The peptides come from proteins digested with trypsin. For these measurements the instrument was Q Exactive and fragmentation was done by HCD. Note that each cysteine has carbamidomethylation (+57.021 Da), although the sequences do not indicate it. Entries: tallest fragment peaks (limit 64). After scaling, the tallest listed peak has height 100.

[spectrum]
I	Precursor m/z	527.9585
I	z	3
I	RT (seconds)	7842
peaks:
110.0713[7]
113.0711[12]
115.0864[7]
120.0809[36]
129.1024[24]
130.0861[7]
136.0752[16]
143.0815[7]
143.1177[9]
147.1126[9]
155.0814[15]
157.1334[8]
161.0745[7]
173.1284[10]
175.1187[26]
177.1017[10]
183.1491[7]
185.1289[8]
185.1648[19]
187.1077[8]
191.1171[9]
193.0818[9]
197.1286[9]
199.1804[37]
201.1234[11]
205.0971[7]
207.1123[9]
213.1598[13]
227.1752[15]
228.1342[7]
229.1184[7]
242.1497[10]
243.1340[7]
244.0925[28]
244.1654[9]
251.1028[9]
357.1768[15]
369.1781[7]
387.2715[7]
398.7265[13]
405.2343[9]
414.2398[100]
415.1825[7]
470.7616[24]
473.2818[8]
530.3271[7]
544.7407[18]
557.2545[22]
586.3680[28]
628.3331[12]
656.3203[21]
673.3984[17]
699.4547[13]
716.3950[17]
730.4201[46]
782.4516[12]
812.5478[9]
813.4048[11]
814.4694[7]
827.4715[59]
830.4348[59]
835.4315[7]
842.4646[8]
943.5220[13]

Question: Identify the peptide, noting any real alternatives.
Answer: AAVEEGVVPGGGTALVR (prob. 99%)

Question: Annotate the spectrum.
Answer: y9^2+ (414.2398) | y9 (827.4715) | y8 (730.4201) | y1 (175.1187) | b6 (557.2545) | b7 (656.3203) | y7 (673.3984) | a7 (628.3331) | b3 (242.1497) | y9-H2O^2+ (405.2343) | y3 (387.2715) | a2 (115.0864) | internal-VEEG (415.1825) | b2 (143.0815)

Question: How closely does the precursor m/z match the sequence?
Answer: Calculated m/z: 527.9580; error: +0.9 ppm.

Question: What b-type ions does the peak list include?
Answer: b2, b3, b6 and b7.